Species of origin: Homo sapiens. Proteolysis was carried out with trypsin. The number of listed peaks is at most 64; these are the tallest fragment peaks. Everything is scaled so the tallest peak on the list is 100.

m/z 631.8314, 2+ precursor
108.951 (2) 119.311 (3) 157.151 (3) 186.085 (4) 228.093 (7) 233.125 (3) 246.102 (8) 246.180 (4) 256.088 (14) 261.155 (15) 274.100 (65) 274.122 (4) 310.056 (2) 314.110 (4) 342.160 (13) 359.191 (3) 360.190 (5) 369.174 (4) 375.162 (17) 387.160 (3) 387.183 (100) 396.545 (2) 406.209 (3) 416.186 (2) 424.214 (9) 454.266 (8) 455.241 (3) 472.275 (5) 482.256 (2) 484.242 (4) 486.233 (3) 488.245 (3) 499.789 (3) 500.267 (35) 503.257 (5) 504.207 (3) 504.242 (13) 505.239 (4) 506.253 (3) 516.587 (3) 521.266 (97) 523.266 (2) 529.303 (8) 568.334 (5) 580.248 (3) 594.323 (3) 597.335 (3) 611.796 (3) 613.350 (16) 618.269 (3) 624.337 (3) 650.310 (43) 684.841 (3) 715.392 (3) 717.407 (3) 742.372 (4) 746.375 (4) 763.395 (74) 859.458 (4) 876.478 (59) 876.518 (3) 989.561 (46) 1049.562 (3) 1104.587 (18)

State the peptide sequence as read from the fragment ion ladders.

Precursor neutral mass is 1261.648 Da (m/z 631.8314, charge state 2+).

y ions: C-terminus first, starting mass water plus a proton (19.018):
y2 261.155: +242.137 = a gap (could be E + L/I, or K + N, in either order)
y3 424.214: +163.059 = Y
y4 521.266: +97.052 = P
y5 650.310: +129.044 = E
y6 763.395: +113.085 = L/I
y7 876.478: +113.083 = L/I
y8 989.561: +113.083 = L/I
y9 1104.587: +115.026 = D
End of the y ladder to MH+: 158.07 = T with the terminal +57.02

Here is the b series, read from the N-terminus and starting from a proton (1.007):
b2 274.100: +273.093 = a gap (could be S + W, in either order)
b3 387.183: +113.083 = L/I
b4 500.267: +113.084 = L/I
b5 613.350: +113.083 = L/I

From these steps alone: [Carbamidomethyl]-TDLLLEPY(242.137 Da). I and L are not distinguished.

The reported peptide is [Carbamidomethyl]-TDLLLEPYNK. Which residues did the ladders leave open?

242.137 = NK (calculated 242.138)
The peptide's calculated mass is 1261.655 Da.

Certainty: 90%
Ions assigned: 261.16 y2, 424.21 y3, 521.27 y4, 650.31 y5, 763.40 y6, 876.48 y7, 989.56 y8, 1104.59 y9, 274.10 b2, 387.18 b3, 500.27 b4, 613.35 b5, 503.26 y4-H2O, 504.24 y4-NH3, 746.38 y6-NH3, 859.46 y7-NH3, 256.09 b2-H2O, 369.17 b3-H2O, 482.26 b4-H2O, 246.10 a2, 359.19 a3, 472.28 a4, 375.16 internal PYN, 504.21 internal EPYN